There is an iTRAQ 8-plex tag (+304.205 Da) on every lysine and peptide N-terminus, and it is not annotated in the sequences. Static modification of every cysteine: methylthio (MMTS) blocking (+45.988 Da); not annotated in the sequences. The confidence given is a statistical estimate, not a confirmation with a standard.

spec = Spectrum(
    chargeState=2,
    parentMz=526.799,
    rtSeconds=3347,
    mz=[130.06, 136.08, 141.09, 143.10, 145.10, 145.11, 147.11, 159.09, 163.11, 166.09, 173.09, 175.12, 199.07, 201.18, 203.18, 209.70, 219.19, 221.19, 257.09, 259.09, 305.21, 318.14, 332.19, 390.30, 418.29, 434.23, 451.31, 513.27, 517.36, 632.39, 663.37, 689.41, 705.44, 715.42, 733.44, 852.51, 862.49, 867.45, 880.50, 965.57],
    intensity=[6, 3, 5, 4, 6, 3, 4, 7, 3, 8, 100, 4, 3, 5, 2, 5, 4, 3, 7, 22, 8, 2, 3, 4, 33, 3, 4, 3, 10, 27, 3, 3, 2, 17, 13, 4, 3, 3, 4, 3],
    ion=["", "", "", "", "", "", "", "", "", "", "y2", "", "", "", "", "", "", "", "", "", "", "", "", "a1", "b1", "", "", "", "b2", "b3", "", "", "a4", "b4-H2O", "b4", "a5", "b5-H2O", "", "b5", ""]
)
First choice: IVDTFPG
Chance of being right: 0.70
Could also be: LVDTFPG - 0.20

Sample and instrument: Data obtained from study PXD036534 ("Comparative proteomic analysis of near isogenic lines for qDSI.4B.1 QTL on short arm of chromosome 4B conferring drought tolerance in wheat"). Organism(s): Triticum aestivum. Near-isogenic wheat lines differing at the drought tolerance QTL qDSI.4B.1 on chromosome 4BS (tolerant versus susceptible isolines) were grown under well-watered or drought stress conditions, and flag leaves were sampled 7 days after anthesis. Leaf proteomes were compared by iTRAQ 8-plex labelling to find proteins behind the tolerance, with three biological replicates. Sample conditions: strain: near-isogenic line pair qDSI.4B.1-8; material: flag leaf; time: 7 days after anthesis; fraction: 8. Peptides were generated by digestion with trypsin. The experiment used Q Exactive HF as its mass spectrometer.